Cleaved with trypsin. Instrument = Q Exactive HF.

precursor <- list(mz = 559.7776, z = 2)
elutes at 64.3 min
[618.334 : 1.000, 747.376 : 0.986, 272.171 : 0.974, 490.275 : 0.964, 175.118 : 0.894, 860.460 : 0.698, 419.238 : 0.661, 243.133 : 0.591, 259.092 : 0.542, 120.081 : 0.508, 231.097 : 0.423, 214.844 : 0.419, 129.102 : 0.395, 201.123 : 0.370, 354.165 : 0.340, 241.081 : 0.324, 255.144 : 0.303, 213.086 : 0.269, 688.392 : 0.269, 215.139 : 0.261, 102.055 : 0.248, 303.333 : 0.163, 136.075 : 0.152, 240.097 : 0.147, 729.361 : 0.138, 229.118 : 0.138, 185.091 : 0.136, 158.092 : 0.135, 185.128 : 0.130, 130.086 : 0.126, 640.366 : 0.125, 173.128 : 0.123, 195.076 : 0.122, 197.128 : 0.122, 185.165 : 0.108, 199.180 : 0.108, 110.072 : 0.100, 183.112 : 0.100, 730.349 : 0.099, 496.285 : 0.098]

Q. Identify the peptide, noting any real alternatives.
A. EELEQAFPR
Confidence in the match: very strong

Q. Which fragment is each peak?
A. 175.118 y1 | 272.171 y2 | 419.238 y3 | 490.275 y4 | 618.334 y5 | 747.376 y6 | 860.460 y7 | 259.092 b2 | 158.092 y1-NH3 | 255.144 y2-NH3 | 729.361 y6-H2O | 730.349 y6-NH3 | 241.081 b2-H2O | 354.165 b3-H2O | 102.055 a1 | 231.097 a2 | 215.139 internal EL-CO | 243.133 internal EL | 120.081 immonium F

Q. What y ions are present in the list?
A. y1, y2, y3, y4, y5, y6 and y7.

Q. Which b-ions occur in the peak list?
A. b2.